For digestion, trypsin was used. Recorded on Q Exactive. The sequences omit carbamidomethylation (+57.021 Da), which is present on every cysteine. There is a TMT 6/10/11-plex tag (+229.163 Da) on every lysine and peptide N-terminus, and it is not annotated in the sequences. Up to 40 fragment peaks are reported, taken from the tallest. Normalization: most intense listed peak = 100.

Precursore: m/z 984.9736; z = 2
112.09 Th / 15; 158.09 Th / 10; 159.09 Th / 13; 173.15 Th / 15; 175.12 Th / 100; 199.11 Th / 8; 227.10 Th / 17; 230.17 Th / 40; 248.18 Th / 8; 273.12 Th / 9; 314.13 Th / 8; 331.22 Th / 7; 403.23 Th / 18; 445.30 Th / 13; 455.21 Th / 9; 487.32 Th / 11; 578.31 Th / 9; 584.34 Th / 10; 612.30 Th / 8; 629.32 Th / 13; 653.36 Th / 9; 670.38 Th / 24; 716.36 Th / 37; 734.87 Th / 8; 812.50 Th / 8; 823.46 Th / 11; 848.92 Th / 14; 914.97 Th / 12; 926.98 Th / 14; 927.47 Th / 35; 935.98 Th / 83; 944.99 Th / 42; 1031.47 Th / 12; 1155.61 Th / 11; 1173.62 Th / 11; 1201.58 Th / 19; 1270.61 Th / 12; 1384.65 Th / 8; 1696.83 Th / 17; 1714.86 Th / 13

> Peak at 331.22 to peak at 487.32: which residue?
The distance between the peaks is 156.10, which fits the residue mass of arginine (R), 156.10.

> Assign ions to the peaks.
112.09 [imm. R-NH3] | 158.09 [y1-NH3] | 159.09 [imm. W] | 175.12 [y1] | 199.11 [int. PE-CO] | 227.10 [int. PE] | 230.17 [cleaved tag] | 273.12 [y2-NH3] | 314.13 [int. ESP] | 331.22 [b1] | 403.23 [y3] | 455.21 [int. PELD] | 487.32 [b2] | 578.31 [b8-H3PO4²⁺] | 584.34 [b3-NH3] | 612.30 [y5-NH3] | 629.32 [y5] | 670.38 [b4-H3PO4] | 716.36 [y6] | 734.87 [b11-H3PO4²⁺] | 848.92 [b13-H3PO4²⁺] | 935.98 [p-H3PO4²⁺] | 1031.47 [y8] | 1155.61 [b8-H3PO4] | 1201.58 [y10] | 1270.61 [y11-H3PO4] | 1384.65 [y12-H3PO4] | 1696.83 [b13-H3PO4]

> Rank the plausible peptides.
#1 TRNS[Phospho]GIWESPELDR	0.99

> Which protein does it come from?
Rho guanine nucleotide exchange factor 11 (ARHGEF11, O15085), residues 1292 to 1305.

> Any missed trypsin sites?
1 left uncut: after R2.

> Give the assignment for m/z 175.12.
m/z 175.12 corresponds to y1, i.e. the last residue (R), charge 1+.